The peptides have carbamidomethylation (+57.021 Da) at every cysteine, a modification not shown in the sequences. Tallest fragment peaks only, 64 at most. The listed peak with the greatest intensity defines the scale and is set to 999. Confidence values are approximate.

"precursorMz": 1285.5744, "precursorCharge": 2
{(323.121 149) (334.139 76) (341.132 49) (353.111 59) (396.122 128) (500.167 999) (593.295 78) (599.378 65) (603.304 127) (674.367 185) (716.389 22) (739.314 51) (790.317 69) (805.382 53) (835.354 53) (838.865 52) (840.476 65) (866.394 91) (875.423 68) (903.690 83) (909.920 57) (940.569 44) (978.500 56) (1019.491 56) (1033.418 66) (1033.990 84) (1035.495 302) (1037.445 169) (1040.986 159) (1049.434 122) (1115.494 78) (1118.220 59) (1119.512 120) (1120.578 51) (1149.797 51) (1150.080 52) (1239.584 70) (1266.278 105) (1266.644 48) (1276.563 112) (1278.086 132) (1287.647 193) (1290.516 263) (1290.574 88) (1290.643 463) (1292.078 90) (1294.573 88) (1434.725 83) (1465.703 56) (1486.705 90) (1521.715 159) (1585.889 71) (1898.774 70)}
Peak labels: 603.304 is y5; 716.389 is y6 +L; 1239.584 is y11; 1521.715 is y14 +PGQ; 334.139 is b3 +EGF; 1049.434 is b10; 1276.563 is precursor-H2O 2+
Matches:
1) EGFNPSMASQPGQDFSSSLPTETR | 60%
Measured neutral mass: 2569.134 Da

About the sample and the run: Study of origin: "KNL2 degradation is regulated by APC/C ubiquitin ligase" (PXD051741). The sample was obtained from Arabidopsis thaliana. The sample: extract: IgG bead affinity purification, in-gel tryptic digest. Peptides were produced with trypsin as the protease. Source instrument: maXis.